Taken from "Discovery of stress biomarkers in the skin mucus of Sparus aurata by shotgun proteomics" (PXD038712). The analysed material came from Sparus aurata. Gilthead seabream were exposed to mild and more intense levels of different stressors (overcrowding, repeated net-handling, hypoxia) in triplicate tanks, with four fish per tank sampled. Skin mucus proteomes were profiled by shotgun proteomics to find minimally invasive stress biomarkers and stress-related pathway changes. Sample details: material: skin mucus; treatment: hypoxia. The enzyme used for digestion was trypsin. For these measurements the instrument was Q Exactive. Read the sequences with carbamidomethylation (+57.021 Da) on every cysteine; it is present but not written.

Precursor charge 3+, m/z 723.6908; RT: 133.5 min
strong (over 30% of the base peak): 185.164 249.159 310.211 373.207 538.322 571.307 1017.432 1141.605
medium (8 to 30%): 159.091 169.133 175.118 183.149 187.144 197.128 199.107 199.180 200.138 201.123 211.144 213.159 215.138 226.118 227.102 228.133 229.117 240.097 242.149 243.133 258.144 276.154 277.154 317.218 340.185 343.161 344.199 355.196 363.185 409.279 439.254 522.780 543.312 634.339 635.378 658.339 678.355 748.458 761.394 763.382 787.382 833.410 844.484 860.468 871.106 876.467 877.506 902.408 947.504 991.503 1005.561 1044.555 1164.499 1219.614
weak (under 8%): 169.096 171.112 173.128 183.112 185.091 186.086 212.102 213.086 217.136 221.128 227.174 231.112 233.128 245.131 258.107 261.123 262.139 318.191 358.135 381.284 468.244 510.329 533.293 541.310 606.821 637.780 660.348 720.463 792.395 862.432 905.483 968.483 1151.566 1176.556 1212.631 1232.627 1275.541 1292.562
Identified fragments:
276.15	y2
373.21	y3
543.31	y5
658.34	y6
787.38	y7
902.41	y8
1017.43	y9
1164.50	y10
1292.56	y11
197.13	b2
310.21	b3
409.28	b4
538.32	b5
635.38	b6
748.46	b7
877.51	b8
1005.56	b9
258.14	y2-18
355.20	y3-18
1275.54	y11-17
637.78	y11-18^2
169.13	a2
381.28	a4
510.33	a5
720.46	a7
340.19	int(EPL)
439.25	int(LVEP)
468.24	int(PLEQ)
First choice: PVLVEPLEQFDDEDGLPEK (near certain)
Theoretical neutral mass: 2168.0525 Da; Mass error: -0.9 ppm; Explained intensity: 38%; Backbone bonds with an ion: 15 of 18; Organism: Sparus aurata; Observed mass: 2168.051 Da